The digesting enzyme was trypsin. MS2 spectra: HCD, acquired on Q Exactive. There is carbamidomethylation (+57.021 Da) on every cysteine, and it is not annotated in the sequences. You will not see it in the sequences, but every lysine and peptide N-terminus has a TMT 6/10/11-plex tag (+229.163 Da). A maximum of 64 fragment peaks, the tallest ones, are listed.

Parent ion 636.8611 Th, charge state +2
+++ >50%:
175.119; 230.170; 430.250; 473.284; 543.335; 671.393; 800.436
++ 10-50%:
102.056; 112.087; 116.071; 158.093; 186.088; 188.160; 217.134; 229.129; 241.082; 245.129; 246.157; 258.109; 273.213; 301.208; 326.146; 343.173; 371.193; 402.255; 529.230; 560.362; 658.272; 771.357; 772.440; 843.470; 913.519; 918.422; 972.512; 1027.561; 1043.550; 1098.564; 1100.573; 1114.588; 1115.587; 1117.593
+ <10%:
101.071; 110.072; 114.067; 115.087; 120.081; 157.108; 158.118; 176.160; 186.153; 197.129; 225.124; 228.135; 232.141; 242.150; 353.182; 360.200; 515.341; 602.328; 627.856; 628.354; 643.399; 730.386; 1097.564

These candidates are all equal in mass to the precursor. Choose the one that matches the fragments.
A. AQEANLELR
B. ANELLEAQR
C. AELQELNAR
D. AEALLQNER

Answer: C
Ion matches (b and y): 3 for A, 3 for B, 15 for C and 6 for D.

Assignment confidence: 99%
Assignments: 175.119 is y1, 246.157 is y2, 360.200 is y3, 473.284 is y4, 602.328 is y5, 730.386 is y6, 843.470 is y7, 972.512 is y8, 301.208 is b1, 430.250 is b2, 543.335 is b3, 671.393 is b4, 800.436 is b5, 913.519 is b6, 1027.561 is b7, 157.108 is y1-18, 158.093 is y1-17, 229.129 is y2-17, 343.173 is y3-17, 273.213 is a1, 402.255 is a2, 515.341 is a3, 643.399 is a4, 772.440 is a5, 627.856 is prec-18^2, 186.088 is int. NA, 228.135 is int. LN, 242.150 is int. LQ, 258.109 is int. QE, 353.182 is int. ELQ-18, 371.193 is int. ELQ, 101.071 is imm. Q, 102.056 is imm. E, 112.087 is imm. R-17, 230.170 is tag ion, 628.354 is prec-18^2 M+1